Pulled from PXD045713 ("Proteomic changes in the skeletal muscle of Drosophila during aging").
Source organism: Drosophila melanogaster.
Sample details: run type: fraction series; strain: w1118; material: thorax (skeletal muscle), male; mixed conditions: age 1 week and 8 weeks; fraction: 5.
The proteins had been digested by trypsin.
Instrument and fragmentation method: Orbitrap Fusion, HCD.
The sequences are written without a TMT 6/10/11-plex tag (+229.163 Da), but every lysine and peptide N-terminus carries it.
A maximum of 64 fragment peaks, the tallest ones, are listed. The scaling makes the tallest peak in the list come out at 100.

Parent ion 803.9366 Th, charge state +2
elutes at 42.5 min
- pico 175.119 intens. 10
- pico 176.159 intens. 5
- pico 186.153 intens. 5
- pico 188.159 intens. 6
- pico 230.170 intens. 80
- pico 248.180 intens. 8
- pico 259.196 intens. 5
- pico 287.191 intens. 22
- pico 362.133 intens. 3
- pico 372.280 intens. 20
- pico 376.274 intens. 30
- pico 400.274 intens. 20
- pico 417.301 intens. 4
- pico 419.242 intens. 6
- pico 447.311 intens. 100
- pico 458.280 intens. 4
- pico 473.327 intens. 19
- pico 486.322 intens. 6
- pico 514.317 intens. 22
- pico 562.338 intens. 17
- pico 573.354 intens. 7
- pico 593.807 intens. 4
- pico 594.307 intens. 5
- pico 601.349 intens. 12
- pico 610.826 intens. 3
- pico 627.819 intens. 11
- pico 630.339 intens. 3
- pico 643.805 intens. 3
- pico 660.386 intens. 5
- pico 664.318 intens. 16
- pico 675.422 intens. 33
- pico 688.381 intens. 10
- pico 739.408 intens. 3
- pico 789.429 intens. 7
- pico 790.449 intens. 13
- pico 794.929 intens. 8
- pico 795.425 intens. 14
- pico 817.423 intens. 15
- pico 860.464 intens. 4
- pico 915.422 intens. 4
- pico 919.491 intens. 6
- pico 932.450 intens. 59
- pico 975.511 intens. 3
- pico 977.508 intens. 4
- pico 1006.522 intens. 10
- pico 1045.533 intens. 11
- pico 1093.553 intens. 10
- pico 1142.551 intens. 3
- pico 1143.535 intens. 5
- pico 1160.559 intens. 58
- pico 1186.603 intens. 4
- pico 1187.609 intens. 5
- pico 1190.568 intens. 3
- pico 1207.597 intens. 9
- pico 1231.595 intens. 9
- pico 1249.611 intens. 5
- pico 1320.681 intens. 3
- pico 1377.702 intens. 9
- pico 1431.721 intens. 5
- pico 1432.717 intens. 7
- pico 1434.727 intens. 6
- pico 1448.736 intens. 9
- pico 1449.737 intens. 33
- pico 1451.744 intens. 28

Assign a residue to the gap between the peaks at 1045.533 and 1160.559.
Spacing 115.026 -> aspartate (D), residue mass 115.027.

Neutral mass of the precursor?
1605.859 Da, where the mass equals 2 times (m/z − 1.00728).

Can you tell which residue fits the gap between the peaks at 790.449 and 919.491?
The residue matching the gap of 129.042 is glutamate (E), residue mass 129.043.

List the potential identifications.
- GLNSSEDLDAK	99%

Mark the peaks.
376.274	y1
447.311	y2
562.338	y3
675.422	y4
790.449	y5
919.491	y6
1006.522	y7
1093.553	y8
1207.597	y9
1320.681	y10
287.191	b1
400.274	b2
514.317	b3
601.349	b4
688.381	b5
817.423	b6
932.450	b7
1045.533	b8
1160.559	b9
1231.595	b10
1190.568	y9-NH3
915.422	b7-NH3
1142.551	b9-H2O
1143.535	b9-NH3
259.196	a1
372.280	a2
486.322	a3
573.354	a4
660.386	a5
789.429	a6
794.929	precursor-H2O++
795.425	precursor-NH3++
230.170	tag ion